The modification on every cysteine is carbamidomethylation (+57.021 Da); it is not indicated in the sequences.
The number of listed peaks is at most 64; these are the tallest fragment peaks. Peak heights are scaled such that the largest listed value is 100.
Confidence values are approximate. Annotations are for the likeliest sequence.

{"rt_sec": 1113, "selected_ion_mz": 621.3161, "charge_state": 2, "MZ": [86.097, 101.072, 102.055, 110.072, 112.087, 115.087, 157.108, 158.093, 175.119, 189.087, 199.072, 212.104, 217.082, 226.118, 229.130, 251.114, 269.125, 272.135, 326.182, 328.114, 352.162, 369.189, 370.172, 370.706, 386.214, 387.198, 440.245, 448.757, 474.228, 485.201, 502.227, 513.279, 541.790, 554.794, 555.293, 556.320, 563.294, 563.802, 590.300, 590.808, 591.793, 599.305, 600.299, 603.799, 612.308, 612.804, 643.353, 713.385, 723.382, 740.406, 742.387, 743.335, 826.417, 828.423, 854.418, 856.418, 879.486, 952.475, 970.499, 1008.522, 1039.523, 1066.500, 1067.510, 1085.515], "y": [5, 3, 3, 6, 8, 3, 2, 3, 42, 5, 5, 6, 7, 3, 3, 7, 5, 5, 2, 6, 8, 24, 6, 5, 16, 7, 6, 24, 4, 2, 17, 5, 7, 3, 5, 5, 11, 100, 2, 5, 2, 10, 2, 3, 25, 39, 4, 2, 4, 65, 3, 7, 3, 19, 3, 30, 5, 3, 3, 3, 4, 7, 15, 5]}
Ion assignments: [(175.119, "y1"), (386.214, "y3"), (556.320, "y5"), (643.353, "y6"), (740.406, "y7"), (370.706, "y7 2+"), (448.757, "y8 2+"), (513.279, "y9 2+"), (563.802, "y10 2+"), (217.082, "b2"), (502.227, "b4"), (743.335, "b7"), (856.418, "b8"), (1067.510, "b10"), (157.108, "y1-H2O"), (158.093, "y1-NH3"), (272.135, "y2-NH3"), (369.189, "y3-NH3"), (723.382, "y7-NH3"), (879.486, "y8-NH3"), (440.245, "y8-NH3 2+"), (1008.522, "y9-NH3"), (554.794, "y10-H2O 2+"), (555.293, "y10-NH3 2+"), (199.072, "b2-H2O"), (328.114, "b3-H2O"), (485.201, "b4-NH3"), (189.087, "a2"), (474.228, "a4"), (828.423, "a8"), (1039.523, "a10"), (612.308, "prec-H2O 2+"), (612.804, "prec-NH3 2+"), (212.104, "int(PN)"), (387.198, "int(TER)"), (86.097, "immonium L/I"), (102.055, "immonium E"), (112.087, "immonium R-NH3")]
Proposed peptide: DTERPSGIPNR (prob. 99%)
Calculated monoisotopic mass: 1240.6160 Da
Mass error: +1.3 ppm
Backbone bonds with an ion: 9 of 10
Neutral mass: 1240.618 Da
Order not fixed by the main ion series: P9-N10

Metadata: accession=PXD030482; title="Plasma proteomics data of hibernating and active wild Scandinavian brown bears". The sample derives from Ursus arctos arctos. Recorded for this sample: material: blood plasma (EDTA); extract: 50K MWCO filter permeate. Protease for the digest: trypsin. Setup: Q Exactive HF, HCD.